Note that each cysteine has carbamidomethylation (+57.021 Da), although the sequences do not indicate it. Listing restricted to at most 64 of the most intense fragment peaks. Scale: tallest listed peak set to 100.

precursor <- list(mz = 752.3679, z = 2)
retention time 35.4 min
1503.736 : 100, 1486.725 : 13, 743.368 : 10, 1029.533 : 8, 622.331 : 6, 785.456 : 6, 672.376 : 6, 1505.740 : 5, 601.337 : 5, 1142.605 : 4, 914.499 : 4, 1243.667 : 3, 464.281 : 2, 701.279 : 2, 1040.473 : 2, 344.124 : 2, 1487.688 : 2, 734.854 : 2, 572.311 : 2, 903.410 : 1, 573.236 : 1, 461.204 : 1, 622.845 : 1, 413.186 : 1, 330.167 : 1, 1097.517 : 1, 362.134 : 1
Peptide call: EMTLDEIAHGFIK (confidence 0.99)
Calculated monoisotopic mass: 1502.7439 Da; Explained intensity: 86%; Bond coverage: 8 of 12; Protein: 5-oxoprolinase (PDIGIT_LOCUS8398, A0A9W4UF66); Taxon: Periconia digitata
Ions assigned: y4 at 464.28; y5 +H at 601.34; y6 +A at 672.38; y7 +I at 785.46; y8 +E at 914.50; y9 +D at 1029.53; y10 +L at 1142.61; y11 +T at 1243.67; y11^2 at 622.33; b3 +EMT at 362.13; b8 at 903.41; b9 +H at 1040.47; b3-18 at 344.12; b6-18 at 701.28; parent-18^2 at 743.37; parent at 1503.74; internal-AHGF at 413.19; internal-MTLD at 461.20

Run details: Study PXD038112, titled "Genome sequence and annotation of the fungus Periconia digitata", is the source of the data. Species: Periconia digitata. Protease used: trypsin. Spectra were acquired on timsTOF Pro.